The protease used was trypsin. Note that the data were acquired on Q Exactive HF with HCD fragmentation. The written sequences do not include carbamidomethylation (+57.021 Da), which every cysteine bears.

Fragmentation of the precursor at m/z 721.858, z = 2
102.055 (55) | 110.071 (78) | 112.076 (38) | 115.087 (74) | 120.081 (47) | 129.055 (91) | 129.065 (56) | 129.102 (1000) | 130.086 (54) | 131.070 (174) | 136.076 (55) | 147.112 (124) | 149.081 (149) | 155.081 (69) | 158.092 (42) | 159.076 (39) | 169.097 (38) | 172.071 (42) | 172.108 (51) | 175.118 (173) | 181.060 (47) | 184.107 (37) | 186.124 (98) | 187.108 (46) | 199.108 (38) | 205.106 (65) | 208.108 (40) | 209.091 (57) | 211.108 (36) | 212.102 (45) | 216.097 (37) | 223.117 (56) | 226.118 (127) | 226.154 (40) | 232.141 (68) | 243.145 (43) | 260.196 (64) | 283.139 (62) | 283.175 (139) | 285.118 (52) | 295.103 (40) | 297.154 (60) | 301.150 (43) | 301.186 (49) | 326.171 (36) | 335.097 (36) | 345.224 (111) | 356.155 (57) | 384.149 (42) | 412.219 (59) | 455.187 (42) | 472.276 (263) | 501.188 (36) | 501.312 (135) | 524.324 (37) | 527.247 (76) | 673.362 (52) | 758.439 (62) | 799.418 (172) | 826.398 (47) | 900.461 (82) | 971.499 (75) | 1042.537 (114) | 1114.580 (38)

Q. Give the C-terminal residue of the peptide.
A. It is lysine (K).

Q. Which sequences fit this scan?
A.
1) AGNSAAATPTEPDLK [0.98]

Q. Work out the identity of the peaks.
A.
  147.112 y1
  260.196 y2
  472.276 y4
  799.418 y7
  900.461 y8
  971.499 y9
  1042.537 y10
  129.065 b2
  129.102 y1-18
  130.086 y1-17
  384.149 b5-17
  455.187 b6-17
  301.150 internal SAAA
  326.171 internal PDL
  102.055 imm. E

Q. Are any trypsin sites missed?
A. There are none.

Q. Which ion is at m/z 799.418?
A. Peak m/z 799.418 -> y7: the last 7 residues (PTEPDLK), charge 1+.